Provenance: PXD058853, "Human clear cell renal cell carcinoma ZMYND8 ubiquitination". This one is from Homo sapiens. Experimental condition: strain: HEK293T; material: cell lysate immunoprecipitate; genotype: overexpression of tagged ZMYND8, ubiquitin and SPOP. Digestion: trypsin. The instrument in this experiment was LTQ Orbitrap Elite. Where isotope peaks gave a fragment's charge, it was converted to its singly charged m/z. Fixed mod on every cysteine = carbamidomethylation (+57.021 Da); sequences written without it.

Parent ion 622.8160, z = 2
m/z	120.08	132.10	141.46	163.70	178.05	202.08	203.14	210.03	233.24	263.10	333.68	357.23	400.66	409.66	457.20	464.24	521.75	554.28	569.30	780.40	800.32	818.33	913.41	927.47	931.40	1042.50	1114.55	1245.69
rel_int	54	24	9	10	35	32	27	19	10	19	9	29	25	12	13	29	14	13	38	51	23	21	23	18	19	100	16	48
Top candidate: SLRPDPNFDAL - high, 99%
Mods: none; Theoretical neutral mass: 1243.6197 Da; Share of listed intensity explained: 56%; Cleavages seen: 7 of 10; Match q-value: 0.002; Peptide ends: one end was not made by the enzyme; Residues whose order the peaks leave open: S1-R3, P4-D5
Ion assignments: immonium F at 120.08, y1 at 132.10, y2 at 203.14, internal FD at 263.10, b6(2+) at 333.68, b3 at 357.23, b8(2+) at 464.24, b9(2+) at 521.75, b5 at 569.30, b7 at 780.40, b8 at 927.47, b9 at 1042.50